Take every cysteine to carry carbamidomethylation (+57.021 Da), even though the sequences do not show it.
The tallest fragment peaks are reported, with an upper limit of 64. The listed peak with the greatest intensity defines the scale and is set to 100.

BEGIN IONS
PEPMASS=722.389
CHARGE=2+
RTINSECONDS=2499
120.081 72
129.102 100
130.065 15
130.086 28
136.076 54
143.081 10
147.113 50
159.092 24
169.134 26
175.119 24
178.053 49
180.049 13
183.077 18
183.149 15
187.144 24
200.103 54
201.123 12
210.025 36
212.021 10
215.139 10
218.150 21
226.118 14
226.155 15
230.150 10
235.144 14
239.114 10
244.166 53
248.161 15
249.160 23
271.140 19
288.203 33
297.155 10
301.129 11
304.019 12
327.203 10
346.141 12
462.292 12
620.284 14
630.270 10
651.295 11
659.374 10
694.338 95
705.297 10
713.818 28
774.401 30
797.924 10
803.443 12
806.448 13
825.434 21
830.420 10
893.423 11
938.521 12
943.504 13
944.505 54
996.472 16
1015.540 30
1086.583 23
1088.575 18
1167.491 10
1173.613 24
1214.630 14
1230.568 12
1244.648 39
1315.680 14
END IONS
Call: KTEFITFDLTTK
Conf.: almost certain
Modifications: none | Calculated mass: 1442.7657 Da | Bond coverage: 7 of 11 | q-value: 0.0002 | Organism: Homo sapiens | Precursor neutral mass: 1442.763 Da
Ion assignments: y1 (147.113), y2 (248.161), y4 (462.292), y7 (825.434), y8 (938.521), y10 (1214.630), y11 (1315.680), b2 (230.150), y1-H2O (129.102), y1-NH3 (130.086), F immonium (120.081)

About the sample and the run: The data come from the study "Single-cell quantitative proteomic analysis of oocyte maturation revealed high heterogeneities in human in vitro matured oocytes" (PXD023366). The sample was prepared from Homo sapiens. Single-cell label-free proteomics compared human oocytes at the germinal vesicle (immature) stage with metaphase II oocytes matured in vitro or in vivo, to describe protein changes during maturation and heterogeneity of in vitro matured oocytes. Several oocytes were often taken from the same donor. Digestion protease: trypsin. Instrument: Q Exactive HF; fragmentation: HCD.